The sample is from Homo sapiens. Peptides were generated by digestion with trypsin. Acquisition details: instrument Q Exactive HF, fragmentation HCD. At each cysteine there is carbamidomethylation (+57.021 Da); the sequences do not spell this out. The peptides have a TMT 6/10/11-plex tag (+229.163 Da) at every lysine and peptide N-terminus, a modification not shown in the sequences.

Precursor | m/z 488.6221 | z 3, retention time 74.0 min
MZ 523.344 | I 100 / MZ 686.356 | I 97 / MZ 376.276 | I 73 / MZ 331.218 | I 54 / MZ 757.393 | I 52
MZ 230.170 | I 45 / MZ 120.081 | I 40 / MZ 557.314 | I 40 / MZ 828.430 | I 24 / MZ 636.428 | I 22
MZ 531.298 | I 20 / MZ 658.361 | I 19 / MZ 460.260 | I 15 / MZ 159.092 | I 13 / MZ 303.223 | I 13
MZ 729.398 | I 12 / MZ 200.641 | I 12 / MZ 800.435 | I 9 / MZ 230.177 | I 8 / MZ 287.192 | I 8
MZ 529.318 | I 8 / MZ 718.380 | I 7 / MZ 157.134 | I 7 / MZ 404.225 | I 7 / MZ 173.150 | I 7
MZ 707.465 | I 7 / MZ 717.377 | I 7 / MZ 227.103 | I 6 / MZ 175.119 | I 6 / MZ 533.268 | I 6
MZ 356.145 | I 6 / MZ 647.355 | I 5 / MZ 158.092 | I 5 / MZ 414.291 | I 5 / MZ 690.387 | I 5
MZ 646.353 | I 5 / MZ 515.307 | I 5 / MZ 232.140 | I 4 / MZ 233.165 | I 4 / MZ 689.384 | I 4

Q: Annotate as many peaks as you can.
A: 120.081 imm. F; 227.103 int(PE); 230.170 whole tag; 303.223 a1; 331.218 b1; 356.145 int(PEE); 376.276 y1; 523.344 y2; 529.318 a3; 557.314 b3; 636.428 y3; 658.361 a4; 686.356 b4; 707.465 y4; 729.398 a5; 757.393 b5; 800.435 a6; 828.430 b6

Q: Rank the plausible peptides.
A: TPEEAALFK 99%